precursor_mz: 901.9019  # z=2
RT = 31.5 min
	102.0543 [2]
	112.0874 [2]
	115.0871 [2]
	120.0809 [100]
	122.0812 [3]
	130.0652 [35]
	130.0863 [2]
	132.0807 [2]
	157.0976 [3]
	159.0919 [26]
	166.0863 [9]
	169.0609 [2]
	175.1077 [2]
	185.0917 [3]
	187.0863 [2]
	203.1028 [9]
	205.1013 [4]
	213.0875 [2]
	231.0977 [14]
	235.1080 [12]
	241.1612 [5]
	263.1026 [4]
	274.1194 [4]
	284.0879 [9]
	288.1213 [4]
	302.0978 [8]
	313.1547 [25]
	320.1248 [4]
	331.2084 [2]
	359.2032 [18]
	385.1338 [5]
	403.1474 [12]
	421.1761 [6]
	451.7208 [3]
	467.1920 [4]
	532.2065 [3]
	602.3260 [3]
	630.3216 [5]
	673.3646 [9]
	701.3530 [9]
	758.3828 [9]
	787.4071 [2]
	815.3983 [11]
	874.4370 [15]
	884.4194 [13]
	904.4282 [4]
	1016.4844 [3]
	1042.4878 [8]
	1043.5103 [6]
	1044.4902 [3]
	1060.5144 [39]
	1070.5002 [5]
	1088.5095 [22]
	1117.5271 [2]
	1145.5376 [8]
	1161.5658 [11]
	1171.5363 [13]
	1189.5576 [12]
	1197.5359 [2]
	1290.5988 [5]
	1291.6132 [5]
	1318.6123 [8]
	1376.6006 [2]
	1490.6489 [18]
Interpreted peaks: 120.0809 -> Imm-F; 1060.5144 -> a11; 159.0919 -> Imm-W; 313.1547 -> y2; 1088.5095 -> b11; 1490.6489 -> b15; 359.2032 -> b3; 231.0977 -> internal-TE; 884.4194 -> b10-H2O; 1171.5363 -> b12-H2O; 235.1080 -> internal-DF-CO; 403.1474 -> internal-TEGD; 1189.5576 -> b12; 815.3983 -> b9; 1161.5658 -> a12; 203.1028 -> b2; 701.3530 -> b7; 673.3646 -> a7; 758.3828 -> b8; 284.0879 -> internal-EGD-H2O; 166.0863 -> y1; 1318.6123 -> b13; 302.0978 -> internal-EGD; 1070.5002 -> b11-H2O; 630.3216 -> b6; 274.1194 -> internal-SW; 288.1213 -> internal-TEG; 263.1026 -> internal-DF; 320.1248 -> internal-GDF; 467.1920 -> y4-H2O; 185.0917 -> b2-H2O; 602.3260 -> a6; 451.7208 -> b10++; 213.0875 -> internal-TE-H2O; 112.0874 -> Imm-R-NH3; 175.1077 -> a2; 787.4071 -> a9; 331.2084 -> a3; 102.0543 -> Imm-E
Call: TTRPSSAGGSWTEGDFF
How sure: 0.99
Precursor error: -0.8 ppm
Share of listed intensity explained: 77%
Protein: Carbohydrate binding domain cbm49 protein (ACA1_245650, L8GK98)
Precursor neutral mass: 1801.789 Da
Cleavage: one end was not made by the enzyme
Order not fixed by the main ion series: P4-S6, G14-D15

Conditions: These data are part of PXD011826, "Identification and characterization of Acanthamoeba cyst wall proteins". Sample: Acanthamoeba castellanii str. Neff. Proteomic identification of cyst wall proteins of Acanthamoeba castellanii from purified mature cyst walls. Biological replicates were digested in solution or in gel with trypsin or chymotrypsin and analysed by LC-MS/MS to identify lectin families. Conditions of this sample: strain: Neff; material: purified mature cyst walls. For digestion, chymotrypsin was used.